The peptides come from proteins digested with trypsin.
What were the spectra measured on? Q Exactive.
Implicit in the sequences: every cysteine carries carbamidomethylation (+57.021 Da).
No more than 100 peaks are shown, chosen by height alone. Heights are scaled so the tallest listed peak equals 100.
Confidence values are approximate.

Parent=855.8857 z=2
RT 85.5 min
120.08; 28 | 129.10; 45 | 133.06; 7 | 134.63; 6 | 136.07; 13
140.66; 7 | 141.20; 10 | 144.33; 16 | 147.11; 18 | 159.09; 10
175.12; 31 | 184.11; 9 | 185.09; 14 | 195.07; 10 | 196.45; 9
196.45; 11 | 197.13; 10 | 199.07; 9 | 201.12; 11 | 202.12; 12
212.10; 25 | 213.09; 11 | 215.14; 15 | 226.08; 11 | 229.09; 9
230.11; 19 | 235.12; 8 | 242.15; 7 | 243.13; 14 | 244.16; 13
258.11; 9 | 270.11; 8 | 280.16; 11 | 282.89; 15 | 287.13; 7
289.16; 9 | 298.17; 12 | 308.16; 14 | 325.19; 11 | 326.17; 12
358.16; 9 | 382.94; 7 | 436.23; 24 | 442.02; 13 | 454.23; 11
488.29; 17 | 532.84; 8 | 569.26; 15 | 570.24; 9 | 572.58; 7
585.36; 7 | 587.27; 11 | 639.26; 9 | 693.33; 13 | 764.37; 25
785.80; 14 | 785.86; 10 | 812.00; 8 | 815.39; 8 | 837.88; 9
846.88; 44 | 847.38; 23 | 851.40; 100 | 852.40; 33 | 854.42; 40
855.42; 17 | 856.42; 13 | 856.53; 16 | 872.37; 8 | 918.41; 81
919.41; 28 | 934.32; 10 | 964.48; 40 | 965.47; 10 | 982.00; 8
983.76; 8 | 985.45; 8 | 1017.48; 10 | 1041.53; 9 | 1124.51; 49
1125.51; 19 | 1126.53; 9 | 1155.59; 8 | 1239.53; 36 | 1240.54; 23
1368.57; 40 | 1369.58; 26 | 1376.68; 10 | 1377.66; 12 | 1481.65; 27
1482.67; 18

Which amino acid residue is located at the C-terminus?
It is arginine (R).

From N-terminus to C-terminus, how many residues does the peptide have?
It contains 14 residues.

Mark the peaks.
ion	m/z
y1 +R	175.12
y2 +N	289.16
y3 +F	436.23
y5 +QE	693.33
y6 +A	764.37
y7 +S	851.40
y8 +I	964.48
y9 +C	1124.51
y10 +D	1239.53
y11 +E	1368.57
y12 +L	1481.65
b2 +QT	230.11
b5 +LED	587.27
b2-H2O	212.10
b2-NH3	213.09
b3-H2O	325.19
b3-NH3	326.17
b4-H2O	454.23
b5-H2O	569.26
b5-NH3	570.24
a2	202.12
parent-H2O++	846.88
TL-H2O internal	197.13
IS internal	201.12
TL internal	215.14
LE internal	243.13
QE internal	258.11
SAQ internal	287.13
LED internal	358.16
Imm-F	120.08
parent-H2O++ isotope	847.38
y7 isotope	852.40
y9 isotope	1125.51
y10 isotope	1240.54
y11 isotope	1369.58
y12 isotope	1482.67

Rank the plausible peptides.
QTLEDCISAQEFNR - 90%

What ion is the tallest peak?
m/z 851.40 is due to y7, that is, the last 7 residues (SAQEFNR), charge 1+.

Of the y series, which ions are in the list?
y1, y2, y3, y5, y6, y7, y8, y9, y10, y11 and y12.